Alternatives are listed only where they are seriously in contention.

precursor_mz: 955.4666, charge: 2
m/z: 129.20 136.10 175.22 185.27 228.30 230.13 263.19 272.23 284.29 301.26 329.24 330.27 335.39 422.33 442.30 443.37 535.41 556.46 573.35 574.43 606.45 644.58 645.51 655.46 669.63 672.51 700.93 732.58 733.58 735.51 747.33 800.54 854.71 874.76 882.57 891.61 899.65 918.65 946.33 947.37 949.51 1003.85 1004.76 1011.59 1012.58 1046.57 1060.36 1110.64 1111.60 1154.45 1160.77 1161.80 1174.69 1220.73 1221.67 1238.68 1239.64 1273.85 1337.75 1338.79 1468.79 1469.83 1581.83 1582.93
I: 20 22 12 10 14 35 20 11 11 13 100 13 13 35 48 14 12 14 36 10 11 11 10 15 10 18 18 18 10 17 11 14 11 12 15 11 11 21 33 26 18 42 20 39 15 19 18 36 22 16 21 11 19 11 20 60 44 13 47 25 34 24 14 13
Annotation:
* 335.39 = y3+
* 422.33 = y4+
* 535.41 = y5+
* 606.45 = y6+
* 735.51 = y7+
* 882.57 = y8+
* 1011.59 = y9+
* 1110.64 = y10+
* 1238.68 = y11+
* 1337.75 = y12+
* 669.63 = y12++
* 1468.79 = y13+
* 1581.83 = y14+
* 230.13 = b2+
* 329.24 = b3+
* 442.30 = b4+
* 573.35 = b5+
* 672.51 = b6+
* 800.54 = b7+
* 899.65 = b8+
* 129.20 = y1-H2O+
* 1221.67 = y11-NH3+
* 655.46 = b6-NH3+
* 301.26 = a3+
* 946.33 = parent-H2O++
* 443.37 = b4+ isotope
* 574.43 = b5+ isotope
* 1012.58 = y9+ isotope
* 1111.60 = y10+ isotope
* 1239.64 = y11+ isotope
* 1338.79 = y12+ isotope
* 1469.83 = y13+ isotope
* 1582.93 = y14+ isotope
Peptide candidates:
#1 NDVLMVQVEM[Oxidation]EAISSTK, 0.99
Mods: oxidation on M10
Theoretical neutral mass: 1908.9173 Da
Error: +0.7 ppm
Share of listed intensity explained: 64%
Cleavages seen: 13 of 16
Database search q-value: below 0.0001
Residues whose order the peaks leave open: N1-D2, S15-K17

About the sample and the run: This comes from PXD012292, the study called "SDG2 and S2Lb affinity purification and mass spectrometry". The biological material was derived from Arabidopsis thaliana. Proteins were cut into peptides with trypsin. Tandem mass spectra were obtained on Orbitrap Fusion. MS2 resolution: low (0.5 m/z tolerance).